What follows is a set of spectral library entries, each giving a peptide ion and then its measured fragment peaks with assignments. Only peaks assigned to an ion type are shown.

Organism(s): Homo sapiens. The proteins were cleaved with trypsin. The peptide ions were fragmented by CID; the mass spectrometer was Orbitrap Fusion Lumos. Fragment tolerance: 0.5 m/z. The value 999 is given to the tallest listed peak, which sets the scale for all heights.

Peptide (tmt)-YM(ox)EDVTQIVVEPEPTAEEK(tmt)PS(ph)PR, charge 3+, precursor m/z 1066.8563
438.17 (364) <y4-H3PO4>
492.98 (104) <b6^2+>
536.11 (117) <y4>
613.43 (427) <y9-H3PO4^2+ or b8^2+>
661.83 (280) <y10-H3PO4^2+>
775.17 (981) <y11^2+ or y12-H3PO4^2+>
784.29 (233) <b4>
785.47 (122) <b4 13C>
823.95 (484) <y12^2+>
1112.47 (259) <b7>
1113.54 (182) <b7 13C>
1225.57 (258) <b8>
1226.77 (157) <b8 13C>
1323.37 (164) <b19-H2O^2+>
1324.53 (174) <b9>
1325.37 (110) <b9 13C>
1332.52 (999) <b19^2+>
1406.70 (170) <b10-NH3>
1423.66 (207) <b10>
1424.80 (166) <b10 13C>
1548.83 (358) <y12-H3PO4>
1549.83 (129) <y12-H3PO4 13C>
1552.80 (358) <b11>
1553.79 (423) <b11 13C>
1646.89 (375) <y12>
1647.81 (224) <y12 13C>
1778.75 (142) <b13>
1779.85 (189) <b13 13C>
Chance of being right: 98%